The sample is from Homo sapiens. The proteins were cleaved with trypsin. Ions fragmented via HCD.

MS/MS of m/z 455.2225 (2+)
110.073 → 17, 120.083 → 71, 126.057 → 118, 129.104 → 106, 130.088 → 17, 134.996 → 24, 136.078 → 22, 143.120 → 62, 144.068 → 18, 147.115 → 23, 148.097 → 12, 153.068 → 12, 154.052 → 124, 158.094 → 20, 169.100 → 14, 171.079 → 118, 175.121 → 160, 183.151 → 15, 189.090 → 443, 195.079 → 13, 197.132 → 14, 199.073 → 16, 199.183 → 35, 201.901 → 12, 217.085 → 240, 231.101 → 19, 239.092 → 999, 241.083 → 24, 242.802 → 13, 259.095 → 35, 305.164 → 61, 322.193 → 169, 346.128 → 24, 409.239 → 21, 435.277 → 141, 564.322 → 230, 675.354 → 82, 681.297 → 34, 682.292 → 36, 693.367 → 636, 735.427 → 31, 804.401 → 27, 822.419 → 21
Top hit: SEEQ(+0.98)LFR - 99%
Modifications: deamidation on Q4 | Chemical formula: C39H60N10O15 | Monoisotopic mass: 908.4240 Da | Error: +7.1 ppm | Backbone bonds with an ion: 6 of 6 | Protein: Protein O-mannosyl-transferase TMTC4 (TMTC4, Q5T4D3) | Protein positions: 466-472 | Taxon: Homo sapiens | Measured neutral mass: 908.430 Da
Annotated peaks:
  120.08 imm F
  158.09 y1-NH3
  175.12 y1
  189.09 a2
  199.07 b2-H2O
  217.09 b2
  231.10 internal EE-CO
  259.10 internal EE
  305.16 y2-NH3
  322.19 y2
  346.13 b3
  435.28 y3
  564.32 y4
  675.35 y5-H2O
  693.37 y5
  804.40 y6-H2O
  822.42 y6